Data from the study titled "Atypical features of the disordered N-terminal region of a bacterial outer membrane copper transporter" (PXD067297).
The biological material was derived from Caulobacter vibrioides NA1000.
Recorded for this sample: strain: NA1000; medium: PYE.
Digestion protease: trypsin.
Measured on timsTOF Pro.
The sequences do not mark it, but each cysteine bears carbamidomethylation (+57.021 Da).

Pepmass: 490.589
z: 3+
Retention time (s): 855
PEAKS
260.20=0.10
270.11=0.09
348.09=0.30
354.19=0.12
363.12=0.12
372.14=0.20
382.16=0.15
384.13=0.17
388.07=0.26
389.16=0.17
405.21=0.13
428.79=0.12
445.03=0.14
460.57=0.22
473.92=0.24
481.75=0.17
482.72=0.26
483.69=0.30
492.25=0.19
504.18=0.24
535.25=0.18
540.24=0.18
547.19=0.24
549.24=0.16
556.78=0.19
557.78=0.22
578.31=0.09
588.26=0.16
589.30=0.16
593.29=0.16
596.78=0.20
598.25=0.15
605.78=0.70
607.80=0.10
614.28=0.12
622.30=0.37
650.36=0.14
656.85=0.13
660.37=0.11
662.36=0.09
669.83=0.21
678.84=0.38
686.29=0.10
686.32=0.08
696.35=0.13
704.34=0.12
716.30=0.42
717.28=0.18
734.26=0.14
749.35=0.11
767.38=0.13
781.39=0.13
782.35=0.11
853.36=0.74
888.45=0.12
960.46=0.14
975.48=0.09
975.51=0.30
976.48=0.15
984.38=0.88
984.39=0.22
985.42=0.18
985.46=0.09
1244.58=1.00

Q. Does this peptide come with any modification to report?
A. Modifications to report: none.

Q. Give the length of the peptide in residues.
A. 12 residues long.

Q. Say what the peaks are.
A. y5 (660.37), y7 (888.45), y8 (975.48), y9++ (556.78), y10++ (622.30), y11++ (678.84), b6 (696.35), b10++ (605.78), y11-H2O++ (669.83), b10-H2O++ (596.78)

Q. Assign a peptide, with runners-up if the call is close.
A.
- LLMHSNNREDIK (confidence 99%)

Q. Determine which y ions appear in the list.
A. y5, y7, y8, y9, y10 and y11.

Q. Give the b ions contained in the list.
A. b6 and b10.